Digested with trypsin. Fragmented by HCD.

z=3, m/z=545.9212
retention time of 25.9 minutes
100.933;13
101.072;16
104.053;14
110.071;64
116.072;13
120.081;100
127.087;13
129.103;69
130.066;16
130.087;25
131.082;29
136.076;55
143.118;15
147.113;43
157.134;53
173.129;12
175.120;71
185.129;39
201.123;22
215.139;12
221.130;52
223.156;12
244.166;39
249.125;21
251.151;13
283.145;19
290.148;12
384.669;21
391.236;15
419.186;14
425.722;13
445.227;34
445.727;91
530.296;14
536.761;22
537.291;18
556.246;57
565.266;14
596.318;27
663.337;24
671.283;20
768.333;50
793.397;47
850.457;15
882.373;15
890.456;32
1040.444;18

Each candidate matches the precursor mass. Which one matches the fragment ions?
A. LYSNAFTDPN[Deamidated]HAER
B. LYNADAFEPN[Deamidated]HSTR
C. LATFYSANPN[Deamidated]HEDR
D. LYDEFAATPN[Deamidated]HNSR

Choice C (LATFYSANPN[Deamidated]HEDR).

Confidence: 0.99
Marked peaks: 175.120 y1 | 290.148 y2 | 419.186 y3 | 556.246 y4 | 671.283 y5 | 768.333 y6 | 384.669 y6^2 | 882.373 y7 | 1040.444 y9 | 185.129 b2 | 596.318 b5 | 157.134 a2 | 221.130 internal TF-CO | 249.125 internal TF | 110.071 imm H | 120.081 imm F | 136.076 imm Y